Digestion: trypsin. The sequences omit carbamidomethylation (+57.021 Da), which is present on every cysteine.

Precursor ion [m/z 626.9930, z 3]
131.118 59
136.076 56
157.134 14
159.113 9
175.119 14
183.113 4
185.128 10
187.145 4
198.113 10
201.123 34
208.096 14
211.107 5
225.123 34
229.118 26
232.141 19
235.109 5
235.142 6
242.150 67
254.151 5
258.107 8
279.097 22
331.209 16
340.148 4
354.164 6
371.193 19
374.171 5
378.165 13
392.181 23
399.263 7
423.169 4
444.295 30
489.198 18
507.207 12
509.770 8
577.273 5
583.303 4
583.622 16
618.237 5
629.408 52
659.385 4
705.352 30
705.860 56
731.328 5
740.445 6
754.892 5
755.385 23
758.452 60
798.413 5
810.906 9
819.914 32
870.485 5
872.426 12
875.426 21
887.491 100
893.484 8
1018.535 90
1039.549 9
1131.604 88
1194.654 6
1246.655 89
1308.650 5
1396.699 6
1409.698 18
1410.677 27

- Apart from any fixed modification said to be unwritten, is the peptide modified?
  None to report.

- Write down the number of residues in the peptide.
  Peptide length = 16 residues.

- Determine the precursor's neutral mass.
  Result 1877.957 Da; calc: (m/z − 1.00728) × 3.

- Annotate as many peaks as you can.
  136.076 -> immonium Y, 175.119 -> y1+, 201.123 -> internal EV-CO, 211.107 -> internal EV-H2O, 225.123 -> b2-NH3+, 229.118 -> internal EV, 232.141 -> y2+, 242.150 -> b2+, 258.107 -> internal QE, 279.097 -> internal YD, 331.209 -> y3+, 354.164 -> b3-NH3+, 371.193 -> b3+, 374.171 -> internal LME, 378.165 -> internal VYD, 392.181 -> internal EVY, 444.295 -> y4+, 489.198 -> internal DLME, 507.207 -> internal EVYD, 509.770 -> y9++, 629.408 -> y6+, 705.352 -> y12++, 731.328 -> b6-NH3+, 740.445 -> y7-H2O+, 754.892 -> y13++, 758.452 -> y7+, 810.906 -> y14-NH3++, 887.491 -> y8+, 1018.535 -> y9+, 1246.655 -> y11+, 1409.698 -> y12+

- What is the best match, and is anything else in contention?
  1) LQEVYDLMEEGKIVGR	99%

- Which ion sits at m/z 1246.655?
  The ion observed at m/z 1246.655 is y11+. It represents the last 11 residues (DLMEEGKIVGR), charge 1+.

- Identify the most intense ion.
  That's y8+ at m/z 887.491, in other words the last 8 residues (EEGKIVGR), charge 1+.

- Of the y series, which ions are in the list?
  y1, y2, y3, y4, y6, y7, y8, y9, y11, y12 and y13.

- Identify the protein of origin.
  alcohol dehydrogenase (SMACR_02442, A0A8S8ZTK0), residues 331 to 346.